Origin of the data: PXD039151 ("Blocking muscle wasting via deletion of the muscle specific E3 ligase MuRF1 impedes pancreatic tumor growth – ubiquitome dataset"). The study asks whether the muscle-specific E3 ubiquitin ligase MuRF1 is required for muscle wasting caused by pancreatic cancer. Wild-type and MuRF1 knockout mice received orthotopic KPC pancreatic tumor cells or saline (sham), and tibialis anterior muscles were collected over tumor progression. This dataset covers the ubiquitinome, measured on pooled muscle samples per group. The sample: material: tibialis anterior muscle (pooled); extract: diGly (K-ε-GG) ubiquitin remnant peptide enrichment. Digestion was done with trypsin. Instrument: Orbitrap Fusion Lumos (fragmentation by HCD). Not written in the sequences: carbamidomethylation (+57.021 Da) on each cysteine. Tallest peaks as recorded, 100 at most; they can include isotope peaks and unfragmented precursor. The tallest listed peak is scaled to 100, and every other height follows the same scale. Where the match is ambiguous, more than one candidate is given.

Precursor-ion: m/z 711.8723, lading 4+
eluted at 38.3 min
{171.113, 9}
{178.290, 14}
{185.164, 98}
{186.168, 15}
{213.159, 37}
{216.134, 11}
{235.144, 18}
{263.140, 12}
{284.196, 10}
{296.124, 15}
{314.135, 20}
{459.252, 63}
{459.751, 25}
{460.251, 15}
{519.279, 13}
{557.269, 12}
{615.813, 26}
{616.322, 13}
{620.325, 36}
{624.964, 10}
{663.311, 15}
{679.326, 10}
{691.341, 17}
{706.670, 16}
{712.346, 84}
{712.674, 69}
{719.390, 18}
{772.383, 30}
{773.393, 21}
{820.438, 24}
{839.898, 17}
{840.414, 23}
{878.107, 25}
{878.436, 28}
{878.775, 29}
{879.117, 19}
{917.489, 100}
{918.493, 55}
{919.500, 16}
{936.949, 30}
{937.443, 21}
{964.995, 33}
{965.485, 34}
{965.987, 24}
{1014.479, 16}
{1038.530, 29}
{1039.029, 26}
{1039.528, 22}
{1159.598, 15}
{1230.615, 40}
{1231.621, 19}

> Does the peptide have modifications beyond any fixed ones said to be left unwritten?
Yes, the peptide is modified: a diglycine remnant of ubiquitin on K6.

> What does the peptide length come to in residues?
It contains 25 residues.

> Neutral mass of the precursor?
A neutral mass of 2843.460 Da follows from (m/z − 1.00728) × 4.

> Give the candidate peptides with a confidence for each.
VIAENK[GG]FGLSKPSEPSEPTVTKEDK
Confidence in the match: probable, 95%

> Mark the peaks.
{"917.489": "y8", "185.164": "a2", "459.252": "y8++", "918.493": "y8 13C", "1230.615": "y11", "213.159": "b2", "620.325": "y5", "964.995": "y18++", "772.383": "y14++", "878.775": "y23+++ 13C2", "1038.530": "y19++", "878.436": "y23+++ 13C", "615.813": "y11++", "1039.029": "y19++ 13C", "459.751": "y8++ 13C", "878.107": "y23+++", "820.438": "y7", "1039.528": "y19++ 13C2", "314.135": "int PSE", "879.117": "y23+++ 13C3", "1231.621": "y11 13C", "719.390": "y6", "919.500": "y8 13C2", "186.168": "a2 13C", "1159.598": "y20++", "460.251": "y8++ 13C2", "296.124": "int PSE-H2O", "519.279": "y4", "557.269": "int AENK[GG]", "216.134": "int SK", "284.196": "b3", "171.113": "int GL"}

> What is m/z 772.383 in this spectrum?
The signal at m/z 772.383 corresponds to y14++, namely the last 14 residues (PSEPSEPTVTKEDK), charge 2+.

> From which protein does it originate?
Titin (Ttn, A2ASS6), residues 32983 to 33007.

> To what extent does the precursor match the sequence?
Since the calculated m/z is 711.8711, the error works out to +1.7 ppm.